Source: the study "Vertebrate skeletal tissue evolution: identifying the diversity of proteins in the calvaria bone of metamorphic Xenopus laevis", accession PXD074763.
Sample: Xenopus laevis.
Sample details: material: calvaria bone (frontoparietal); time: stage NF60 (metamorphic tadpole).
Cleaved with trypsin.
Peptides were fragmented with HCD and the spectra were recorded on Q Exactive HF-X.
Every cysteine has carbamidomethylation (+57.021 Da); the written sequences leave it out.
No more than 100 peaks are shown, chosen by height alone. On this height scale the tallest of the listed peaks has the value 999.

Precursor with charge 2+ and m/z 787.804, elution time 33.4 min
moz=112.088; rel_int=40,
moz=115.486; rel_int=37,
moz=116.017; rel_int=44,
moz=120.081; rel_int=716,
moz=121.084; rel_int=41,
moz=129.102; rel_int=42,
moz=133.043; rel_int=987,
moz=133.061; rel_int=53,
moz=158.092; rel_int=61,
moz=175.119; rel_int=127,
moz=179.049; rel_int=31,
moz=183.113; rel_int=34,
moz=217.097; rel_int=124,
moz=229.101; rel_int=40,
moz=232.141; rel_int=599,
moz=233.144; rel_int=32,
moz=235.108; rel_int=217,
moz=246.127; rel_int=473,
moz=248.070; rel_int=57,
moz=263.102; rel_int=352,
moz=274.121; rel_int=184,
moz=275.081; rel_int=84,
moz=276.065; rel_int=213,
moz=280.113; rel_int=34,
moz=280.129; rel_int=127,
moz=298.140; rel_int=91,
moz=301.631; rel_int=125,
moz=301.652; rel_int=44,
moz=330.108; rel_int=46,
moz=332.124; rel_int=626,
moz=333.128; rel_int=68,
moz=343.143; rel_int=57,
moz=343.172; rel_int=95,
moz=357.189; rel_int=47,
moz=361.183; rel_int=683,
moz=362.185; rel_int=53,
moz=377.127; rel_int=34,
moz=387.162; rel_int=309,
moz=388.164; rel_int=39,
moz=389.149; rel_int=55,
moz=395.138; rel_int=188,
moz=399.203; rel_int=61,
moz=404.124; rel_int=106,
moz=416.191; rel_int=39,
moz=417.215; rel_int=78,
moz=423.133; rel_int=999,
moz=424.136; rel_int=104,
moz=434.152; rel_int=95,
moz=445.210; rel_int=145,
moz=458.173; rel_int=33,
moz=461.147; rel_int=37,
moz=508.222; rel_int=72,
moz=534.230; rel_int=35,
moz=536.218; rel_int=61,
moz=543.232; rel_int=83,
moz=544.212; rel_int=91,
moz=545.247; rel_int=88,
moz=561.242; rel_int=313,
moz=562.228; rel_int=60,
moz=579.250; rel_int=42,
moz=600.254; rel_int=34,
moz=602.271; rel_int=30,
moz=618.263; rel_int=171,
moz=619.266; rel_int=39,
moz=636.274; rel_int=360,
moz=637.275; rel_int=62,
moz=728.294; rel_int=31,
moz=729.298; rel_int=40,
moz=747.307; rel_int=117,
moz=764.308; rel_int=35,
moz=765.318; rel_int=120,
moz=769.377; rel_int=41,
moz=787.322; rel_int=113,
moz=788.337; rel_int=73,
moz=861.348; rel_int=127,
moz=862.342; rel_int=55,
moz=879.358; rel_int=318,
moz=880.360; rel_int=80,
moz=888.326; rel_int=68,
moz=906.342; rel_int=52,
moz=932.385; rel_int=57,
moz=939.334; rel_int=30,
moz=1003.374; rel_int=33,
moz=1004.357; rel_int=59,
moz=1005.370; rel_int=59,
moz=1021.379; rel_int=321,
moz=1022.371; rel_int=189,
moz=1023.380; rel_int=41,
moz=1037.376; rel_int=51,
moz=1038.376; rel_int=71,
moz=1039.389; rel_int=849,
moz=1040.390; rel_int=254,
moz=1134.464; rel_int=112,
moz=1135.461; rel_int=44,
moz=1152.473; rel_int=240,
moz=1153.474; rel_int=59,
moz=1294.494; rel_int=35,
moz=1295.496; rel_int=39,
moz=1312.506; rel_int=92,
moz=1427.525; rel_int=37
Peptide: FDCICNEGW(+31.99)EGR
Est. probability: 0.90
Modifications: dioxidation on W9 | Calculated mass: 1573.5926 Da | Explained intensity: 74% | Bonds covered: 11 of 11 | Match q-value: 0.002 | Neutral mass: 1573.593 Da
Labelled peaks:
y(1): 175.12
y(2): 232.14
y(3): 361.18
y(4): 579.25
y(5): 636.27
y(6): 765.32
y(7): 879.36
y(8): 1039.39
y(9): 1152.47
y(10): 1312.51
y(11): 1427.53
b(2): 263.10
b(3): 423.13
b(4): 536.22
b(7): 939.33
y(1)-NH3: 158.09
y(3)-H2O: 343.17
y(4)-H2O: 561.24
y(4)-NH3: 562.23
y(5)-H2O: 618.26
y(6)-H2O: 747.31
y(7)-H2O: 861.35
y(8)-H2O: 1021.38
y(9)-H2O: 1134.46
y(10)-H2O: 1294.49
a(2): 235.11
a(3): 395.14
a(4): 508.22
int(CI-CO): 246.13
int(DC-CO): 248.07
int(CI): 274.12
int(CN): 275.08
int(DC): 276.07
int(ICN): 388.16
int(DCI): 389.15
int(CNE): 404.12
int(CIC): 434.15
int(CNEG): 461.15
immonium R-NH3: 112.09
immonium F: 120.08
immonium C(cam): 133.04
immonium F+i: 121.08
y(2)+i: 233.14
y(3)+i: 362.19
b(3)+i: 424.14
y(5)-H2O+i: 619.27
y(5)+i: 637.28
y(7)+i: 880.36
y(8)+i: 1040.39
y(9)-H2O+i: 1135.46
y(9)+i: 1153.47
y(10)-H2O+i: 1295.50